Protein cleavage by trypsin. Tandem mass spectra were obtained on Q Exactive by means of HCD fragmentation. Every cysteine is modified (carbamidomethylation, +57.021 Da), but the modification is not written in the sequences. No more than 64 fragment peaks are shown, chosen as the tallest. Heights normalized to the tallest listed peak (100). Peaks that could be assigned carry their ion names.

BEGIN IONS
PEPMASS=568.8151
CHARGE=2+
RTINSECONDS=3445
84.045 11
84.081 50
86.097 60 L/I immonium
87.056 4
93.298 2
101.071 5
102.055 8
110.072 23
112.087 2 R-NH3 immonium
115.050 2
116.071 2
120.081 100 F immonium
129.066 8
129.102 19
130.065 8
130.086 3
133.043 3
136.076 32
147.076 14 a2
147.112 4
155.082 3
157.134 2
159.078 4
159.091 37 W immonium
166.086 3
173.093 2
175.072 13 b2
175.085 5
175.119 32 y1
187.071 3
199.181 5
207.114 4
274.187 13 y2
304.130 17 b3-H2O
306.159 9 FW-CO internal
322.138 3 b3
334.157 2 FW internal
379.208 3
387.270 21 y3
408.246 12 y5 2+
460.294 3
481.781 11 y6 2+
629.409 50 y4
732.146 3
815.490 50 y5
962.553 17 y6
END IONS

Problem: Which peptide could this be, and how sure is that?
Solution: SSFWK(gg)LVR (high)

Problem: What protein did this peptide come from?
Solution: Microtubule-associated protein 1S (Map1s, Q8C052), residues 266 to 273.